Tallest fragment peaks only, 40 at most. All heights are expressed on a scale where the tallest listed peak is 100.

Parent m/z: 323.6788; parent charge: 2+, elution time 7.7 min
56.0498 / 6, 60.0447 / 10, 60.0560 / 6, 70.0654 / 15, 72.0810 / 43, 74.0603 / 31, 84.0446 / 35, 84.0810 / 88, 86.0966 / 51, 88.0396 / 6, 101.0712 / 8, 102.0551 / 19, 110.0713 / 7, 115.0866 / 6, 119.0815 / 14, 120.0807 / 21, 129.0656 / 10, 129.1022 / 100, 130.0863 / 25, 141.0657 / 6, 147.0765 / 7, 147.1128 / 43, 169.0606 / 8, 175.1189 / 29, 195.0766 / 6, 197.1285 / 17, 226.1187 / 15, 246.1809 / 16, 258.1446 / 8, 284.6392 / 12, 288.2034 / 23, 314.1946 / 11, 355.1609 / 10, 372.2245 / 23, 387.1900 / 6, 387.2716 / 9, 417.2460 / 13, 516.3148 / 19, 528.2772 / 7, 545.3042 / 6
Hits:
#1 TVGGGQK, fairly confident
Modified residues: none; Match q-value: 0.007; From protein: Multifunctional procollagen lysine hydroxylase and glycosyltransferase LH3 (Plod3, Q9R0E1); Protein positions: 86-92
Annotated peaks:
56.0498 / 6 n/a, 60.0447 / 10 n/a, 60.0560 / 6 n/a, 70.0654 / 15 n/a, 72.0810 / 43 immonium V, 74.0603 / 31 a1, 84.0446 / 35 immonium Q-NH3, 84.0810 / 88 immonium K-NH3, 86.0966 / 51 n/a, 88.0396 / 6 n/a, 101.0712 / 8 immonium Q, 102.0551 / 19 n/a, 110.0713 / 7 n/a, 115.0866 / 6 n/a, 119.0815 / 14 n/a, 120.0807 / 21 n/a, 129.0656 / 10 n/a, 129.1022 / 100 y1-H2O, 130.0863 / 25 y1-NH3, 141.0657 / 6 n/a, 147.0765 / 7 n/a, 147.1128 / 43 y1, 169.0606 / 8 n/a, 175.1189 / 29 n/a, 195.0766 / 6 n/a, 197.1285 / 17 n/a, 226.1187 / 15 n/a, 246.1809 / 16 n/a, 258.1446 / 8 b3, 284.6392 / 12 n/a, 288.2034 / 23 n/a, 314.1946 / 11 n/a, 355.1609 / 10 n/a, 372.2245 / 23 n/a, 387.1900 / 6 n/a, 387.2716 / 9 n/a, 417.2460 / 13 n/a, 516.3148 / 19 n/a, 528.2772 / 7 y6-NH3, 545.3042 / 6 y6

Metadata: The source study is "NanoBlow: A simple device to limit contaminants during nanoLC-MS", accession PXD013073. Sample source (organism): Mus musculus. Sample conditions: material: brain tryptic digest; dose: 500 ng peptide injected. The digest was prepared with trypsin. Instrument used: Q Exactive. Fragmentation used: HCD.